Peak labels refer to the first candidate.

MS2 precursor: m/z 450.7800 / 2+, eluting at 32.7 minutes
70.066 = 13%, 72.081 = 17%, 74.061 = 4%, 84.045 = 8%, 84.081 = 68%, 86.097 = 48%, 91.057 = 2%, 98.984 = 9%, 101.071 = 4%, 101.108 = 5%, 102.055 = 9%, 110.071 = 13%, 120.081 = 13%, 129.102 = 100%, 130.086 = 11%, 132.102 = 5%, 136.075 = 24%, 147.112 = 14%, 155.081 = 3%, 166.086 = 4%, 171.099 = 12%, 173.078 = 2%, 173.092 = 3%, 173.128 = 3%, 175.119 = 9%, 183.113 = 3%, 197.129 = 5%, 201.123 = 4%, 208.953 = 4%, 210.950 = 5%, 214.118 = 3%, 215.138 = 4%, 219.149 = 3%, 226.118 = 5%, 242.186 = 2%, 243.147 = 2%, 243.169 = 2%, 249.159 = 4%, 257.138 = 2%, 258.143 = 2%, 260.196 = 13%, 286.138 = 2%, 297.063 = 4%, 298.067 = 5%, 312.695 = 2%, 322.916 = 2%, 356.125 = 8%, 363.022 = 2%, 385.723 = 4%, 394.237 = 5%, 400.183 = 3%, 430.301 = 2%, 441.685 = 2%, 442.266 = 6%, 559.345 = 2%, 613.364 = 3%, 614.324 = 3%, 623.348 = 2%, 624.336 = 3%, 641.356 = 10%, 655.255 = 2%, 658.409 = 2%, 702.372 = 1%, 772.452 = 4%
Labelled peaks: y1 +L = 132.102, y2 +K = 260.196, y4 +GL = 430.301, y5 +E = 559.345, y6 +V = 658.409, y7 +N = 772.452, b2 +KN = 243.147, b6 = 641.356, y2-H2O = 242.186, y2-NH3 = 243.169, b2-NH3 = 226.118, b6-H2O = 623.348, b6-NH3 = 624.336, a1 = 101.108, a6 = 613.364, parent-NH3 2+ = 442.266, int VEG = 286.138, int NVEG = 400.183, V immonium = 72.081, E-H2O immonium = 84.045, K-NH3 immonium = 84.081, L/I immonium = 86.097, E immonium = 102.055
Match: KNVEGLKL
ID confidence: confident
Alternative assignments: nothing close
PTMs: none
Elemental formula: C40H73N11O12
Share of listed intensity explained: 41%
Backbone bonds with an ion: 6 of 7
Protein match: Protein LTV1 homolog (LTV1, Q96GA3)
Organism: Homo sapiens
Precursor neutral mass: 899.545 Da

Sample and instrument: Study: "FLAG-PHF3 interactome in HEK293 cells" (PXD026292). Organism of origin: Homo sapiens. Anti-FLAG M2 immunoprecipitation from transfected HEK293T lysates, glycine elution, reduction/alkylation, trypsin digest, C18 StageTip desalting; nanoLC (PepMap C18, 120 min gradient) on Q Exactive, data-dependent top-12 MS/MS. The sample was digested using trypsin. MS2 spectra: HCD, acquired on Q Exactive.